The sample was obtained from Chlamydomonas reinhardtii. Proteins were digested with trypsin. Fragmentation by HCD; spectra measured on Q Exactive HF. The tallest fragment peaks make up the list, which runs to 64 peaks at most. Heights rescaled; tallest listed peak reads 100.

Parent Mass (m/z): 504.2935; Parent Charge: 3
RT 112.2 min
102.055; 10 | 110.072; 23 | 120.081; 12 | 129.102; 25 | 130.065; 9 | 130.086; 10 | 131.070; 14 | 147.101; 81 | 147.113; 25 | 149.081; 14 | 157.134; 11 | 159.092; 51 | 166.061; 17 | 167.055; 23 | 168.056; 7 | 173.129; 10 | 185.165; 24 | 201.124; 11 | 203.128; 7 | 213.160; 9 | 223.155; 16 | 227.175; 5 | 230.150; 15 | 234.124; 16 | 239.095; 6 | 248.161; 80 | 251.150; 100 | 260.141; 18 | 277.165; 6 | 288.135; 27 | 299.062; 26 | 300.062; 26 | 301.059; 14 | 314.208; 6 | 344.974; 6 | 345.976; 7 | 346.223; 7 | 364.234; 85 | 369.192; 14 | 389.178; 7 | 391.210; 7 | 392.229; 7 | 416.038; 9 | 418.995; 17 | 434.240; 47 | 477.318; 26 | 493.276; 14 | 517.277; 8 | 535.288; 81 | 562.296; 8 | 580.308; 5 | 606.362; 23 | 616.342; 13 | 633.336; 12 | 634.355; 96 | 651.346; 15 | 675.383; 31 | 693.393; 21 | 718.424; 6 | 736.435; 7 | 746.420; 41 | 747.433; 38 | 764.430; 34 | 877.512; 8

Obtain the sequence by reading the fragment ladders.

Converting the precursor at m/z 504.2935 (3+) to neutral mass gives 1509.859 Da.

The y series goes from the C-terminus, and its starting value is water plus a proton (19.018):
y1 147.113: +128.095 = K
y2 248.161: +101.048 = T
y3 434.240: +186.079 = W
y4 535.288: +101.048 = T
y5 634.355: +99.067 = V
y6 747.433: +113.078 = L/I
From the last y ion to the intact peptide (MH+): 763.43 = a gap, not read here

Series: b; read from: N-terminus; start: a proton (1.007):
b2 251.150: +250.143 = maybe H + L/I; order not shown
b3 364.234: +113.084 = L/I
b4 477.318: +113.084 = L/I
b5 606.362: +129.044 = E
b6 693.393: +87.031 = S
b7 764.430: +71.037 = A
b8 877.512: +113.082 = L/I

These steps get as far as {250.143}LLESALVTWTK, leaving the gaps open. L is written for L/I.

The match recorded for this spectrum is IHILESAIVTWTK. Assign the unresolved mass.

Gap 250.143 -> IH (250.143)
Total: 1509.856 Da calculated, 1509.859 Da from the precursor.

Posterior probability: 0.99
Peak labels:
  102.055 imm E
  110.072 imm H
  129.102 y1-H2O
  130.086 y1-NH3
  147.113 y1
  159.092 imm W
  173.129 int VT-CO
  185.165 int IV-CO
  201.124 int VT
  213.160 int IV
  223.155 a2
  227.175 int IL
  230.150 y2-H2O
  248.161 y2
  251.150 b2
  260.141 int TW-CO
  288.135 int TW
  314.208 int IVT
  346.223 b3-H2O
  364.234 b3
  434.240 y3
  477.318 b4
  493.276 int HILE
  517.277 y4-H2O
  535.288 y4
  606.362 b5
  616.342 y5-H2O
  634.355 y5
  675.383 b6-H2O
  693.393 b6
  736.435 a7
  746.420 b7-H2O
  747.433 y6
  764.430 b7
  877.512 b8